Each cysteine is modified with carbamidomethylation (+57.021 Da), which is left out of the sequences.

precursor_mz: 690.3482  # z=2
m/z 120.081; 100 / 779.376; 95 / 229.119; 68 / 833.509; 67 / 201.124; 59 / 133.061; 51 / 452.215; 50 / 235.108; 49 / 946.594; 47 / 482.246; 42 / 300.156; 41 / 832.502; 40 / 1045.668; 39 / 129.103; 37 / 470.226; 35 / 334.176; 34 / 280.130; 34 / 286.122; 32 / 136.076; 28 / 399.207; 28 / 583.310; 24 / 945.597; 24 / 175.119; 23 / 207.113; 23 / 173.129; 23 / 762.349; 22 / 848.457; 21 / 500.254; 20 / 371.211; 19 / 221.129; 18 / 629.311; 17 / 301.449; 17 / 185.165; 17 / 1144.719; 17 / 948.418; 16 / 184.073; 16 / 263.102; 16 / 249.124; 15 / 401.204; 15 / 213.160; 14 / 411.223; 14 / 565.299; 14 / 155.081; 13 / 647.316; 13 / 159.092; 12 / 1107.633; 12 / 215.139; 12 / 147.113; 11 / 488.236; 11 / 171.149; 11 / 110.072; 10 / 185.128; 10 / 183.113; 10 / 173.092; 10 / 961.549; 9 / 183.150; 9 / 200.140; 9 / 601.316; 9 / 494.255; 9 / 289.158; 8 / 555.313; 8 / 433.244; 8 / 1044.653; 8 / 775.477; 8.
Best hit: DLATSIPGMLTFN, 99%
Modifications: none
Calculated mass: 1378.6803 Da
Precursor error: +1.2 ppm
Explained intensity: 41%
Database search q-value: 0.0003
From protein: Lysosomal alpha-glucosidase isoform X1 (gaa2, A0A8M3AXU8)
Precursor neutral mass: 1378.682 Da
Cleavage: one end was not made by the enzyme
Assignments: 120.08 = immonium F, 133.06 = y1, 201.12 = a2, 229.12 = b2, 263.10 = y2-NH3, 280.13 = y2, 286.12 = PGM internal, 300.16 = b3, 399.21 = IPGM internal, 401.20 = b4, 470.23 = b5-H2O, 488.24 = b5, 500.25 = PGMLT internal, 583.31 = b6-H2O, 601.32 = b6, 762.35 = y7-NH3, 779.38 = y7

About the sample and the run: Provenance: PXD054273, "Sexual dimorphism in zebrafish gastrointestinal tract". The sample originates from Danio rerio. The sample: material: gastrointestinal tract. enzyme=trypsin. Mass spectrometer: Q Exactive HF. Fragmentation method: HCD.